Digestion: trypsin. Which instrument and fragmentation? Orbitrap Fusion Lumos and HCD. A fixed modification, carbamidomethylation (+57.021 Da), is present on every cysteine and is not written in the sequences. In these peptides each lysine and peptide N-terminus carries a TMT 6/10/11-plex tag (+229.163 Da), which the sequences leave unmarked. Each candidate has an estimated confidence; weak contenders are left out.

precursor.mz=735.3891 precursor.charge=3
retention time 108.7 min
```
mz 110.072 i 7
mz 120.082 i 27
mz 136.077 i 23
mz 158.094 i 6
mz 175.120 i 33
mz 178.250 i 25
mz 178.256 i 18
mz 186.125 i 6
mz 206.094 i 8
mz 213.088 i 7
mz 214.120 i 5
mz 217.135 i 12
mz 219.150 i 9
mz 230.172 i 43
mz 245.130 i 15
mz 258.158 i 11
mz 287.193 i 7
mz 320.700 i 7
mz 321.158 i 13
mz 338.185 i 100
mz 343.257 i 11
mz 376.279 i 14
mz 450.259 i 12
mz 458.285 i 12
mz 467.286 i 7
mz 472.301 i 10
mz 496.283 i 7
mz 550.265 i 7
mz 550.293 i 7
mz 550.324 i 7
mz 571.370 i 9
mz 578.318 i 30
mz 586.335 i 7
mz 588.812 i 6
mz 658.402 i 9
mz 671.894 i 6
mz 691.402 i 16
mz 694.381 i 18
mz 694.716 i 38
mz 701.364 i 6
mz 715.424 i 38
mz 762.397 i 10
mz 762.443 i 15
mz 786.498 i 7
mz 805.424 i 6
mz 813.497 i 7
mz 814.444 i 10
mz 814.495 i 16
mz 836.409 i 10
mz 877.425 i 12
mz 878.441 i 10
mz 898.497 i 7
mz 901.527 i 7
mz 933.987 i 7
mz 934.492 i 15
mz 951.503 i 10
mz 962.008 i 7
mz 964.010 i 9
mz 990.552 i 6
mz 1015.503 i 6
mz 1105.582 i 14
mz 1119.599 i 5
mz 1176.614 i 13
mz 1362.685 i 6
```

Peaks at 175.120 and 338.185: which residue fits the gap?
A residue mass of 163.063, that of tyrosine (Y), matches the observed gap of 163.065.

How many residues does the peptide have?
The peptide is 16 residues long.

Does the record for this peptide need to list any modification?
No, nothing to report.

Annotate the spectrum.
y1 = 175.120 | y2 = 338.185 | y4 = 550.265 | y8 2+ = 550.293 | b1 = 287.193 | b2 = 450.259 | b3 = 578.318 | b4 = 691.402 | b5 = 762.443 | b7 = 990.552 | b8 = 1105.582 | b14 2+ = 933.987 | y1-NH3 = 158.094 | y2-NH3 = 321.158 | y6-NH3 = 836.409 | y7-H2O = 934.492 | a3 = 550.324 | internal-PD = 213.088 | imm(F) = 120.082 | imm(Y) = 136.077 | cleaved tag = 230.172

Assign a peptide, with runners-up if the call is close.
GYQIALDDFVFRPDYR [0.99]

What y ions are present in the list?
y1, y2, y4 and y8.